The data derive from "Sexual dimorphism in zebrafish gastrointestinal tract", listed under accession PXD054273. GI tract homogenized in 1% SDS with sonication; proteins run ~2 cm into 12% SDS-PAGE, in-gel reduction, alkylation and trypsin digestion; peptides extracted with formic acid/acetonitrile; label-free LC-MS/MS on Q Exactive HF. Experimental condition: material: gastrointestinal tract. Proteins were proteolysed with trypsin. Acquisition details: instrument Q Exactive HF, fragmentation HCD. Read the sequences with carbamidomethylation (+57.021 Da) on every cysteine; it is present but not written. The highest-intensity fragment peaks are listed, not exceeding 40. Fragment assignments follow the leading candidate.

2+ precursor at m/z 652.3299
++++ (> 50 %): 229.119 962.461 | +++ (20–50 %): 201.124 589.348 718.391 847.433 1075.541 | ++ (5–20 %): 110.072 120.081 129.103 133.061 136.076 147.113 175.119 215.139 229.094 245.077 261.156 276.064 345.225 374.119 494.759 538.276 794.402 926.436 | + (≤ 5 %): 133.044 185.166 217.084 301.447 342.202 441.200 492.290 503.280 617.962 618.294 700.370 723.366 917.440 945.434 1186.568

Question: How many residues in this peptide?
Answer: Length: 11 residues.

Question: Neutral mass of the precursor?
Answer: (m/z − 1.00728) × 2 = 1302.645 Da.

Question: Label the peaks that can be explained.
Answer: immonium F = 120.081, y(1) = 175.119, a(2) = 201.124, internal N[Deamidated]E-CO = 217.084, b(2) = 229.119, internal N[Deamidated]E = 245.077, b(3) = 342.202, y(3) = 345.225, internal N[Deamidated]EE = 374.119, y(4) = 492.290, y(9) 2+ = 538.276, y(5) = 589.348, y(6)-H2O = 700.370, y(6) = 718.391, y(7) = 847.433, y(8)-NH3 = 945.434, y(8) = 962.461, y(9) = 1075.541, y(10)-H2O = 1186.568

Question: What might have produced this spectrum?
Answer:
* VEIN[Deamidated]EEPFGIR (confident)

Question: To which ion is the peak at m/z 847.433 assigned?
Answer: What appears at m/z 847.433 is y(7), namely the last 7 residues (EEPFGIR), charge 1+.

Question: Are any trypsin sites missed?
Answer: Zero missed sites.

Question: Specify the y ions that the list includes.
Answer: y1, y3, y4, y5, y6, y7, y8 and y9.

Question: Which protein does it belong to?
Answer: Sucrase-isomaltase, intestinal (si, A0AC58HWA7), residues 1043 to 1053.